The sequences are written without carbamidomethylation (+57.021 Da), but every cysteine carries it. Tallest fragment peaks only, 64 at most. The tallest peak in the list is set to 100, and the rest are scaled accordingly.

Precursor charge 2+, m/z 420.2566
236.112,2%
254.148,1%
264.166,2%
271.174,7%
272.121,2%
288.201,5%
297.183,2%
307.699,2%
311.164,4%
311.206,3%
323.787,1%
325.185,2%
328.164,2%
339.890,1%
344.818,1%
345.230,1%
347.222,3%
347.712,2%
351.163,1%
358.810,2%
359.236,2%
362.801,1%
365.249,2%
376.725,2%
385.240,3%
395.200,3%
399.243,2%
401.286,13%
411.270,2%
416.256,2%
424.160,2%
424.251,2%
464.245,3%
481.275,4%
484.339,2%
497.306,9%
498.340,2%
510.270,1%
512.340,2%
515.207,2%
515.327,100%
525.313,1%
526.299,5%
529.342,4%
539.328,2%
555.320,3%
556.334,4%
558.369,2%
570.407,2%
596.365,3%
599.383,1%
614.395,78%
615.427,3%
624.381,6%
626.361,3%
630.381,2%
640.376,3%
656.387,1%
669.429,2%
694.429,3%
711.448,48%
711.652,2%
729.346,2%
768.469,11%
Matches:
#1 AGPVNILR, confident, 99%
Mods: none | Monoisotopic mass: 838.5025 Da | Precursor mass error: -4.6 ppm | Intensity explained: 68% | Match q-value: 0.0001 | Protein's organism: Caulobacter vibrioides | Precursor neutral mass: 838.499 Da
Assignments:
254.148: GPV internal
271.174: y(2)-17
288.201: y(2)
307.699: y(5)^2
325.185: b(4)
347.712: y(6)-17^2
401.286: y(3)
424.251: PVNI internal
515.327: y(4)
614.395: y(5)
711.448: y(6)
768.469: y(7)

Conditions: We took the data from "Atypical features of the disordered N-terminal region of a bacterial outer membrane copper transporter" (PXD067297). The sample analysed here came from Caulobacter vibrioides NA1000. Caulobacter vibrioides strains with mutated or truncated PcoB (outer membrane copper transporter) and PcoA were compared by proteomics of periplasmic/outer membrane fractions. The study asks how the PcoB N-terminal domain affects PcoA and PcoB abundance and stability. The sample: strain: NA1000; medium: PYE. Cleavage enzyme: trypsin. The experiment used timsTOF Pro as its mass spectrometer.